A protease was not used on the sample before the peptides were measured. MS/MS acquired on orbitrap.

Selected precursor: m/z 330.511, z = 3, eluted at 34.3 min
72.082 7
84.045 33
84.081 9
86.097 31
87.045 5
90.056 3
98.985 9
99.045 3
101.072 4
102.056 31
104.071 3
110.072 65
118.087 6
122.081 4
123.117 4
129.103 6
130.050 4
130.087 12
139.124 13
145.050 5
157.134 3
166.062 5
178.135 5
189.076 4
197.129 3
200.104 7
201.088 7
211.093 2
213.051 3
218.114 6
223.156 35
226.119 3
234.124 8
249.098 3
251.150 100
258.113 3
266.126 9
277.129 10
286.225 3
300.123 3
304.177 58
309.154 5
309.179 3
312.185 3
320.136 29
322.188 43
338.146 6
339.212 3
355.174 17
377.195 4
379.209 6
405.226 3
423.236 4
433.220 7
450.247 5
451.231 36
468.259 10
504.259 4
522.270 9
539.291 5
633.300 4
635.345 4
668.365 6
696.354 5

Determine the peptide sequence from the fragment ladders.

Taking the precursor at m/z 330.511 with its charge of 3+, we get a neutral mass of 988.511 Da.

y ions, from the C-terminus, starting at water plus a proton (19.018):
y1 90.056: +71.038 = A
y2 218.114: +128.058 = Q
y3 355.174: +137.060 = H
y4 468.259: +113.085 = L/I
y5 539.291: +71.032 = A
Subtract the last y ion from the whole peptide (MH+): 450.23 = an unread stretch

b ions in order from the N-terminus, measured from a proton (1.007):
b2 251.150: +250.143 = a gap that fits H + L/I (order open)
b3 322.188: +71.038 = A
b4 451.231: +129.043 = E
b5 522.270: +71.039 = A
b6 635.345: +113.075 = L/I
MH+ minus water minus the last b ion: 336.16 = an unread stretch

Reading, N- to C-terminus: <gap 250.143>AEALHQA (unresolved stretches are given as masses). Leu and Ile weigh the same, so both are written L.

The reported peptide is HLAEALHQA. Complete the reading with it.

250.143: HL, 250.143 by calculation
Calculated mass 988.509 Da; observed 988.511 Da.

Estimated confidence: 0.99
Marked peaks: 84.045: imm(E-H2O), 86.097: imm(L/I), 90.056: y1, 101.072: imm(Q), 102.056: imm(E), 110.072: imm(H), 200.104: y2-H2O, 201.088: y2-NH3, 218.114: y2, 223.156: a2, 226.119: b4++, 251.150: b2, 266.126: int. HQ, 304.177: b3-H2O, 309.179: b6-H2O++, 322.188: b3, 338.146: y3-NH3, 355.174: y3, 379.209: int. LHQ, 423.236: a4, 433.220: b4-H2O, 450.247: y4-H2O, 451.231: b4, 468.259: y4, 504.259: b5-H2O, 522.270: b5, 539.291: y5, 635.345: b6